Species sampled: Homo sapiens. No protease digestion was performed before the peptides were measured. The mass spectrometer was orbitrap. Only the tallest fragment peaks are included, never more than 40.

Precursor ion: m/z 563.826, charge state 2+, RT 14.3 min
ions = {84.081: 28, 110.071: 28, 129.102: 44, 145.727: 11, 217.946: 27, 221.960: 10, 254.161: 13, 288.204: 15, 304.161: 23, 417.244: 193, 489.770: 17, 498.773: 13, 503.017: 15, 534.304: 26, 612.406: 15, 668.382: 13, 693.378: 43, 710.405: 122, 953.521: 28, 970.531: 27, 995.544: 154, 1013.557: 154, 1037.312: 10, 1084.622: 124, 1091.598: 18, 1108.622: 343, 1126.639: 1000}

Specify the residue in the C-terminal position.
L/I, that is, leucine or isoleucine.

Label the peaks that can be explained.
1126.639 = prec, 417.244 = y3, 995.544 = b8, 710.405 = b6, 693.378 = b6-NH3, 84.081 = imm K-NH3, 953.521 = y8-NH3, 970.531 = y8, 489.770 = b8-NH3^2+, 288.204 = y2, 254.161 = b2

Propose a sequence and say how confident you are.
RPRGKDERL (confidence 99%)

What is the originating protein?
Nucleolar protein 6 (NOL6, Q9H6R4), residues 240 to 248.

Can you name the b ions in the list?
b2, b6 and b8.